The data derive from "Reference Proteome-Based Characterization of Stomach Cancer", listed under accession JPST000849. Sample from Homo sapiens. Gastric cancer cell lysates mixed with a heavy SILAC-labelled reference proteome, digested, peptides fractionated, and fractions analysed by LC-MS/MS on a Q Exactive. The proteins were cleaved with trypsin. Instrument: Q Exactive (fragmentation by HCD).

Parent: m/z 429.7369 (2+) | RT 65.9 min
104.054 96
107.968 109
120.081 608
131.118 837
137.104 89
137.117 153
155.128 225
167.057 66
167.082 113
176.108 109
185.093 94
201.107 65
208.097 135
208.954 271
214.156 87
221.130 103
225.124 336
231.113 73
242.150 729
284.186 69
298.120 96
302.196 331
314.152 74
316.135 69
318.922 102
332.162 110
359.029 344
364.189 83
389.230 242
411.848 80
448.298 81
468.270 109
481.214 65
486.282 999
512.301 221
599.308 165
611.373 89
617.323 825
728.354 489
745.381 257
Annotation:
m/z 155.128: y(1)
m/z 302.196: y(2)
m/z 389.230: y(3)
m/z 486.282: y(4)
m/z 617.323: y(5)
m/z 745.381: y(6)
m/z 242.150: b(2)
m/z 137.117: y(1)-H2O
m/z 284.186: y(2)-H2O
m/z 468.270: y(4)-H2O
m/z 599.308: y(5)-H2O
m/z 728.354: y(6)-NH3
m/z 364.189: y(6)-H2O++
m/z 225.124: b(2)-NH3
m/z 214.156: a(2)
m/z 167.082: internal PS-H2O
m/z 185.093: internal PS
m/z 298.120: internal MPS-H2O
m/z 314.152: internal PSF-H2O
m/z 316.135: internal MPS
m/z 332.162: internal PSF
m/z 104.054: immonium M
m/z 120.081: immonium F
Proposed sequence: LQMPSFK[Label:13C(6)15N(2)], almost certain, 99%
Theoretical neutral mass: 857.4561 Da; Share of listed intensity explained: 69%; Bond coverage: 6 of 6; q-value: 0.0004; Source protein: Protein AHNAK2 (AHNAK2, Q8IVF2); Organism: Homo sapiens; Measured neutral mass: 857.459 Da; Stretches of unproven order: none